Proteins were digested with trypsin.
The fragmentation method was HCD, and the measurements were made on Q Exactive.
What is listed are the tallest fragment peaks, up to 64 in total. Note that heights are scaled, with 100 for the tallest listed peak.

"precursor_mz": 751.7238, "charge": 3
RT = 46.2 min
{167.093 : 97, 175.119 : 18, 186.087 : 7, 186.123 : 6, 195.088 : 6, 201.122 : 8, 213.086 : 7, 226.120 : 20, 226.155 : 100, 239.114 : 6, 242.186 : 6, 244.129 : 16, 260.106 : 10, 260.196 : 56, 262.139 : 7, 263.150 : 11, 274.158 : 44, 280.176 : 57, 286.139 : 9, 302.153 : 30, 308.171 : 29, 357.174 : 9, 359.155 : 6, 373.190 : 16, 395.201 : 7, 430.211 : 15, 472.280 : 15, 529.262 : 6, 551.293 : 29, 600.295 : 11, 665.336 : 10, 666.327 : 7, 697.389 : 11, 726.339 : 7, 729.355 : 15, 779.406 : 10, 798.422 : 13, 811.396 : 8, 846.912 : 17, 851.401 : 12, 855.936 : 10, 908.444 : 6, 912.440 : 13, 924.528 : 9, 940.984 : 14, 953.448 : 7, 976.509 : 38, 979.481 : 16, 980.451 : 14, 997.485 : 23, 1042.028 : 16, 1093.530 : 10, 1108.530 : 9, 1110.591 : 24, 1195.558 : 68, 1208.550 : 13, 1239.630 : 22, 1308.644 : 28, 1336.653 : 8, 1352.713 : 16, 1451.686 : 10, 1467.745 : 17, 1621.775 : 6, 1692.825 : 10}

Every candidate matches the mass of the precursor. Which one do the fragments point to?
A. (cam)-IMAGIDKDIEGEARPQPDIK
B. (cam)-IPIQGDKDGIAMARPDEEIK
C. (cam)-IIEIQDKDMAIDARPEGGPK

It is A, (cam)-IMAGIDKDIEGEARPQPDIK. Matched b and y fragment ions: 17 for A, 4 for B and 3 for C.

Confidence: 90%
Marked peaks: y2-H2O = 242.186, internal MAG = 260.106, y2 = 260.196, a2 = 274.158, internal GID = 286.139, b2 = 302.153, internal AGID = 357.174, internal DKD = 359.155, b3 = 373.190, b4 = 430.211, y4 = 472.280, y6 = 697.389, y14++ = 798.422, y15++ = 855.936, y8 = 924.528, y17++ = 940.984, y18++ = 976.509, b18++ = 997.485, y19++ = 1042.028, y10 = 1110.591, y11 = 1239.630, y12 = 1352.713, y13 = 1467.745